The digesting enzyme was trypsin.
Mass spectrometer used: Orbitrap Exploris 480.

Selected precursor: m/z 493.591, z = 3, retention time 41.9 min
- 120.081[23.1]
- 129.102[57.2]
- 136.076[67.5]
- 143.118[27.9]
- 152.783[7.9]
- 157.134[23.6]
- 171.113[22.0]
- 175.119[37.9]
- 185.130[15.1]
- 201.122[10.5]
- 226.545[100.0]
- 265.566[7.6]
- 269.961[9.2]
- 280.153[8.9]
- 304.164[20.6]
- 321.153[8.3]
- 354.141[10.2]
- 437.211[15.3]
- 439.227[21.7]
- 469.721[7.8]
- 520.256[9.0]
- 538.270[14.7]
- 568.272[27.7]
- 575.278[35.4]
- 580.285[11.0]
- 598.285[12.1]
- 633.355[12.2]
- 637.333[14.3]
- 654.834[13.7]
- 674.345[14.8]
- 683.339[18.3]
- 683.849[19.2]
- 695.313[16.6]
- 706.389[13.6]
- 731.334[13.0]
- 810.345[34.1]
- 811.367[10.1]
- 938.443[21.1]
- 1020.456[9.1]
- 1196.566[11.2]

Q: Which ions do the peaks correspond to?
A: immonium Y (136.076), y1 (175.119), y6 (810.345), a2 (143.118), b2 (171.113), y7 (938.443), y12++ (683.339), y5 (695.313), y12-H2O++ (674.345), y11++ (654.834), y10++ (598.285), y4 (580.285), y7++ (469.721)

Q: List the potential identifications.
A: LGLGSLKDDYQNR, firm

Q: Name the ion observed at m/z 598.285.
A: m/z 598.285 is labelled y10++, which refers to the last 10 residues (GSLKDDYQNR), charge 2+.